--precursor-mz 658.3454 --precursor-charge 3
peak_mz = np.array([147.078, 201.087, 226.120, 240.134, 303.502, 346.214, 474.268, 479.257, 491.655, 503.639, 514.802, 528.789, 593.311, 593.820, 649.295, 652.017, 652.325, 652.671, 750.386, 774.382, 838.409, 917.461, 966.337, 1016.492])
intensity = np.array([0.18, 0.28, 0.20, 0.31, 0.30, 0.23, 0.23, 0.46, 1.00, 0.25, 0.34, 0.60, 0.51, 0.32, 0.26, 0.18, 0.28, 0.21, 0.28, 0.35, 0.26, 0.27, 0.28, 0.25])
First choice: RQKKESEAVEWQQKAQ
ID confidence: high, 90%
Cleavages seen: 7 of 15
From protein: Moesin (MSN, P26038)
Residues: 435-450
Organism: Homo sapiens
Residues whose order the peaks leave open: R1-E5, S6-A8, W11-Q12, K14-A15
Annotation:
147.08 → y1
346.21 → y3
474.27 → y4
917.46 → y7
652.33 → y11++
479.26 → b8++
528.79 → b9++
593.31 → b10++
750.39 → b12++
201.09 → y2-NH3
652.67 → precursor-NH3+++

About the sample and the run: Species sampled: Homo sapiens. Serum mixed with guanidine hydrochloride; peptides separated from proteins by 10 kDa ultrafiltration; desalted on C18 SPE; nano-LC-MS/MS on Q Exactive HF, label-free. The sample: material: blood serum; clinical group: healthy; extract: endogenous peptides (below 10 kDa ultrafiltrate, C18 desalted). Digestion: none; peptides measured without protease treatment. Acquired on Q Exactive HF.